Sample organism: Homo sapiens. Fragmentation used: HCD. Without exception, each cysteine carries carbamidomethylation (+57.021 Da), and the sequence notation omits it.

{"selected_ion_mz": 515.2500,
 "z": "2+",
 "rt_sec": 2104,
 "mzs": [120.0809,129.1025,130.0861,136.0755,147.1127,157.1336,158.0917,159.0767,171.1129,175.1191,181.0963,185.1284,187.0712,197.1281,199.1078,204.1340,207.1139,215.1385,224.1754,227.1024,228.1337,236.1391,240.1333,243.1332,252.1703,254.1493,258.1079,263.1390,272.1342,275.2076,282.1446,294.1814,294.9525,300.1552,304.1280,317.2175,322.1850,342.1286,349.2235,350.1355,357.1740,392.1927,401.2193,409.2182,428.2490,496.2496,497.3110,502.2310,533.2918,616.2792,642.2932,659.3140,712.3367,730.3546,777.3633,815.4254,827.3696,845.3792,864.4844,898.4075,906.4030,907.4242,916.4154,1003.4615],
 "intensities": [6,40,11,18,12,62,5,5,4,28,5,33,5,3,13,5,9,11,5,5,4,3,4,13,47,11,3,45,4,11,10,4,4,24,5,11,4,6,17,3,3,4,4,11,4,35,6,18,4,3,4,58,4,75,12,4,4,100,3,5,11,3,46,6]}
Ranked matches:
- IADAYSSFR, 90%
Molecular formula: C46H68N12O15 | Calculated monoisotopic mass: 1028.4927 Da | Intensity explained: 59% | Source protein: Torsin-1A-interacting protein 1 (TOR1AIP1, Q5JTV8) | Residues: 429-437 | Species: Homo sapiens
What each peak is: y7 = 845.3792, y6 = 730.3546, a2 = 157.1336, y5 = 659.3140, y8 = 916.4154, y4 = 496.2496, b2 = 185.1284, y1 = 175.1191, b3 = 300.1552, imm. Y = 136.0755, y3 = 409.2182, b3-18 = 282.1446, imm. F = 120.0809, internal AD-28 = 159.0767, internal AD = 187.0712, y1-17 = 158.0917, y8-18 = 898.4075, y3-17 = 392.1927, y7-18 = 827.3696, y6-18 = 712.3367, y2 = 322.1850, y5-17 = 642.2932, internal ADA = 258.1079, internal DAY = 350.1355